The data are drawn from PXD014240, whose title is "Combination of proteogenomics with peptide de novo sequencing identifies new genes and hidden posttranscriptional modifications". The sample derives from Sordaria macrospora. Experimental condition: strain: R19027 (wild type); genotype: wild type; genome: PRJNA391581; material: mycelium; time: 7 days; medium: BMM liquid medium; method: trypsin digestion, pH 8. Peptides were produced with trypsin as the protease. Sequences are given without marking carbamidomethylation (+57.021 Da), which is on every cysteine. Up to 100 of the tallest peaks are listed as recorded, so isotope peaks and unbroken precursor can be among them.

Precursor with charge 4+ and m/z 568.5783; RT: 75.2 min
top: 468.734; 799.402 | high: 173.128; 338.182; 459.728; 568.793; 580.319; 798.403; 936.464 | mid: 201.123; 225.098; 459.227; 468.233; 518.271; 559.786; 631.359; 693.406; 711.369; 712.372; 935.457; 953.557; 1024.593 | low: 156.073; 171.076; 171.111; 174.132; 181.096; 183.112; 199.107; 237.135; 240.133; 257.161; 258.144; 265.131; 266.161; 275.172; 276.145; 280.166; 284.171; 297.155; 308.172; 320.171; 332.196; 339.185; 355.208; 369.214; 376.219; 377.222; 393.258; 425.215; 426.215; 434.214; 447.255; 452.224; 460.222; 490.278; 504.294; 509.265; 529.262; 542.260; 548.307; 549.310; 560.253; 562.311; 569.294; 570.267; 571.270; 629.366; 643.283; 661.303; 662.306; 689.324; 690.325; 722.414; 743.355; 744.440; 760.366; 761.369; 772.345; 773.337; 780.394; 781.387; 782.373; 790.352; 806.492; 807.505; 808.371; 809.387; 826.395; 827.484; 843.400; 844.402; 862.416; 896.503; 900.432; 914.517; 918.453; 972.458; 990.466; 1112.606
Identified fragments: 201.123: a2; 266.161: y2-18; 284.171: y2; 297.155: internal-PQA; 308.172: internal-LGH; 332.196: internal-AFL; 338.182: y3-17; 339.185: y3-17 isotope; 355.208: y3; 369.214: internal-PTVA; 434.214: internal-PQAH; 518.271: b5-18; 580.319: y5; 629.366: internal-PTVAFL; 631.359: b6-18; 693.406: y6; 744.440: b7-18; 806.492: y7; 953.557: y8; 1024.593: y9
Hits:
1) EVLGHLITSPTVAFLLPQAHK (good)
Modifications: none | Precursor mass error: +2.4 ppm | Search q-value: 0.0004 | Taxon: Sordaria macrospora | Observed mass: 2270.284 Da | Order not fixed by the main ion series: E1-V12, P17-Q18, H20-K21